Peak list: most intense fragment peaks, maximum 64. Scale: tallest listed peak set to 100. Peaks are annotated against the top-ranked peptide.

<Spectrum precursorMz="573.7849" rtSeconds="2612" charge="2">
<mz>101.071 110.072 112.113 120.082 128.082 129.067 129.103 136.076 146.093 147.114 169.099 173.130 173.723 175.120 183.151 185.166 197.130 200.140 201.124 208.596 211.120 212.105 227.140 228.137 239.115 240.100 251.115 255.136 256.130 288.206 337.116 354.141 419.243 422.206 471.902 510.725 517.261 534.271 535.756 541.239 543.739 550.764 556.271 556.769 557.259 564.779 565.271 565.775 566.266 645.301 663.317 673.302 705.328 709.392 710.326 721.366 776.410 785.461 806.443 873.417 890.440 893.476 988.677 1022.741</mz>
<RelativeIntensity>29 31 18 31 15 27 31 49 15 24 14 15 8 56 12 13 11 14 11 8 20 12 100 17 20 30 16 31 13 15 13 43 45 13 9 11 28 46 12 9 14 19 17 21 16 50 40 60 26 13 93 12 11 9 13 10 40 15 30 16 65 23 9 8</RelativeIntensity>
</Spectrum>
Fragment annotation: {"a1": 101.071, "y1": 175.120, "b2-H2O": 239.115, "b2-NH3": 240.100, "y2": 288.206, "b3-NH3": 354.141, "y3": 419.243, "y4": 534.271, "precursor-H2O^2": 564.779, "precursor-NH3^2": 565.271, "y5-H2O": 645.301, "y5": 663.317, "y6": 776.410, "y7-NH3": 873.417, "y7": 890.440}
Best match: QQNIEDMLR 0.99
Chemical formula: C46H79N15O17S | Calculated monoisotopic mass: 1145.5499 Da | Mass error: +4.7 ppm | Explained intensity: 38% | Backbone bonds with an ion: 7 of 8 | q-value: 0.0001 | Protein's organism: Saccharomyces cerevisiae

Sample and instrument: The sample comes from Saccharomyces cerevisiae. Experimental condition: material: mitochondria; genotype: fmp40 deletion; method: Orbitrap Exploris 480, DDA positive mode. Digested with trypsin. Precursors were fragmented using HCD.